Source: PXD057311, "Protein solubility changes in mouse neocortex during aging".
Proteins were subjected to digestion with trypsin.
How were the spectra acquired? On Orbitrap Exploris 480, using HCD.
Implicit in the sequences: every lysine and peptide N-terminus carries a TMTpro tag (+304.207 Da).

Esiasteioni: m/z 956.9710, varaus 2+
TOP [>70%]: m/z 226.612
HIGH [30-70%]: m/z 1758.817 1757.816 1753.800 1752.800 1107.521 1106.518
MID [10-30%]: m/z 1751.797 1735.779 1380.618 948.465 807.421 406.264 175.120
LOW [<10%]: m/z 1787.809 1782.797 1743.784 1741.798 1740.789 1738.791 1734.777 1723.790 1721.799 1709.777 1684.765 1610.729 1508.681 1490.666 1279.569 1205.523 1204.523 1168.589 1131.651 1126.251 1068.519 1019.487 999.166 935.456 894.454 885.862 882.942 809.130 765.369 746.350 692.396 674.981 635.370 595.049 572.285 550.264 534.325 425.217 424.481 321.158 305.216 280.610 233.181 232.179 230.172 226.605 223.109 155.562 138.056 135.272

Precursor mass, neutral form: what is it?
1911.927 Da. Working: subtract the proton mass 1.00728 from the m/z, then multiply by 2.

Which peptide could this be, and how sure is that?
TQTGDSSSVSSFSYR 99%

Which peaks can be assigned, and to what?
{"y1": 175.120, "y3": 425.217, "y4": 572.285, "y6": 746.350, "y9": 1019.487, "y10": 1106.518, "b1": 406.264, "b2": 534.325, "b3": 635.370, "b4": 692.396, "b5": 807.421, "b6": 894.454, "b8": 1068.519, "y2-NH3": 321.158, "y11-NH3": 1204.523, "b14-NH3": 1721.799, "parent-NH3++": 948.465, "tag ion": 305.216}

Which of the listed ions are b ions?
b1, b2, b3, b4, b5, b6 and b8.

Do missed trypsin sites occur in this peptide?
None were missed.